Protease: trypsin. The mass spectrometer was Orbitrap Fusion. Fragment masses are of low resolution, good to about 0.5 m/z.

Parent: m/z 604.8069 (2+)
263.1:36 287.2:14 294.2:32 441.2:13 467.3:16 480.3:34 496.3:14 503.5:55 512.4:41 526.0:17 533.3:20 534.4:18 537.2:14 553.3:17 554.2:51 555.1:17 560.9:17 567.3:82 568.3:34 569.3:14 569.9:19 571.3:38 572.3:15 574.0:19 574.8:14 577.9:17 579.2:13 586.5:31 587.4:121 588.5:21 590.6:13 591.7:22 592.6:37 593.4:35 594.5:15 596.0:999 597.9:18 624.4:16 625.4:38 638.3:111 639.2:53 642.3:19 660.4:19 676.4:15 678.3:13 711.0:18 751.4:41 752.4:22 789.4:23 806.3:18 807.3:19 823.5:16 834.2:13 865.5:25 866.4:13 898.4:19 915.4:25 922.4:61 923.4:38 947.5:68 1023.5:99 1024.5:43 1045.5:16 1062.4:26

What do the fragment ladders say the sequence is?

The precursor at m/z 604.8069, charge 2+, has a neutral mass of 1207.599 Da.

In the y series, reading runs from the C-terminus and begins at water plus a proton (19.018):
y2 294.2: +275.2 = a mass that would fit C(+57.02) + D, or F + K/Q, or K/Q + M(+15.99)
y3 480.3: +186.1 = W
y4 567.3: +87.0 = S
y5 638.3: +71.0 = A
y6 751.4: +113.1 = L/I
y7 865.5: +114.1 = N
y8 922.4: +56.9 = G
y9 1023.5: +101.1 = T
Final y -> MH+: 185.1 = a mass that would fit A + N, or G + K/Q

b ladder (N-terminus first), start = proton (1.007):
b(n) 571.3: +570.3 = a gap that this step does not resolve
b(n) 915.4: +344.1 = a gap that this step does not resolve
b(n) 1062.4: +147.0 = F
From the last b ion to the whole peptide (MH+ - H2O): 128.2 = K/Q

So far the sequence reads [185.1]TGNLASWF(K/Q), with masses in place of the unread parts. L stands for leucine or isoleucine, which have the same mass.

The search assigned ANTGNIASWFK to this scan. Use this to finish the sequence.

AN weighs 185.080, for the gap of 185.1.
Peptide mass: 1207.599 Da (calculated).

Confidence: 0.99
Annotation: y2 = 294.2, y3 = 480.3, y4 = 567.3, y5 = 638.3, y6 = 751.4, y7 = 865.5, y8 = 922.4, y9 = 1023.5, y9²⁺ = 512.4, b6 = 571.3, b9 = 915.4, b10 = 1062.4, b6-NH3 = 554.2, b7-NH3 = 625.4, parent-H2O²⁺ = 596.0, b6-NH3 13C = 555.1, y4 13C = 568.3, b6 13C = 572.3, y5 13C = 639.2, y6 13C = 752.4, y7 13C = 866.4, y8 13C = 923.4, y9 13C = 1024.5